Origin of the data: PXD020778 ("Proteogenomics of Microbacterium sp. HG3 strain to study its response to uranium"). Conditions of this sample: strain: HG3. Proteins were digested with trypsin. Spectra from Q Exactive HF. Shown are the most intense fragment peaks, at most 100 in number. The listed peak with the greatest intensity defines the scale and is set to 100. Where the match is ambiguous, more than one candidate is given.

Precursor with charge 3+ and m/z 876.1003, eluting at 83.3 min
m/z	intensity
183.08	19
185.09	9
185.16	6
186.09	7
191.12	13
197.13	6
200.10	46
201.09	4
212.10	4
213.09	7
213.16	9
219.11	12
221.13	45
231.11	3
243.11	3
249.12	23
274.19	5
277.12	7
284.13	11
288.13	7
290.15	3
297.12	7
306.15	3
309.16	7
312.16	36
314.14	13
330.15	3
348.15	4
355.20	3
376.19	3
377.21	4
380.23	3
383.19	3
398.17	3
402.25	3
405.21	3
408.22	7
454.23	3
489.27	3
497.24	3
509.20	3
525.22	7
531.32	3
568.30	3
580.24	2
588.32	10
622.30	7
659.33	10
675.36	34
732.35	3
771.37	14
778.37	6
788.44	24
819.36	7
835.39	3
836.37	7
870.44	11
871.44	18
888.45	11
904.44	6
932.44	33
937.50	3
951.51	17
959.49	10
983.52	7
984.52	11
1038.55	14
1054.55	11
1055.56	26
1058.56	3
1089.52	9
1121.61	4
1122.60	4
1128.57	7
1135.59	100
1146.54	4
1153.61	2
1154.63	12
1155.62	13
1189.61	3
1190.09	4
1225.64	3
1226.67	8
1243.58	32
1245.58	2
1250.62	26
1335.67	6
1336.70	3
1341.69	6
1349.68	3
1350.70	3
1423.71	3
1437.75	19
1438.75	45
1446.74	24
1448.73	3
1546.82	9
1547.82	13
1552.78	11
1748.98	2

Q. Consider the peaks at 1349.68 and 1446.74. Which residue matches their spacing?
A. Gap of 97.06 observed, consistent with residue mass 97.05 for proline (P).

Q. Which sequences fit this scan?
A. {"FTPGPGVGGHC(+57.02)LPVDPSYLSWQVR": "near certain"}

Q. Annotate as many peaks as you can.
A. 212.10 GPG internal, 221.13 a2, 231.11 b2-18, 249.12 b2, 274.19 y2, 309.16 PGPG internal, 312.16 PVD internal, 330.15 PSY-18 internal, 348.15 PSY internal, 402.25 y3, 408.22 PGPGV internal, 454.23 b10(2+), 525.22 b11-18(2+), 568.30 y9(2+), 588.32 y4, 675.36 y5, 788.44 y6, 870.44 parent-17(3+), 951.51 y7, 1038.55 y8, 1135.59 y9, 1189.61 y22(2+), 1250.62 y10, 1349.68 y11, 1446.74 y12

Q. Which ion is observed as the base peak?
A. At m/z 1135.59 the ion is y9, which denotes the last 9 residues (PSYLSWQVR), charge 1+.

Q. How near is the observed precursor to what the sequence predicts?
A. m/z calculated: 876.1006. Resulting error: -0.3 ppm.

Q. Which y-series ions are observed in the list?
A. y2, y3, y4, y5, y6, y7, y8, y9, y10, y11, y12 and y22.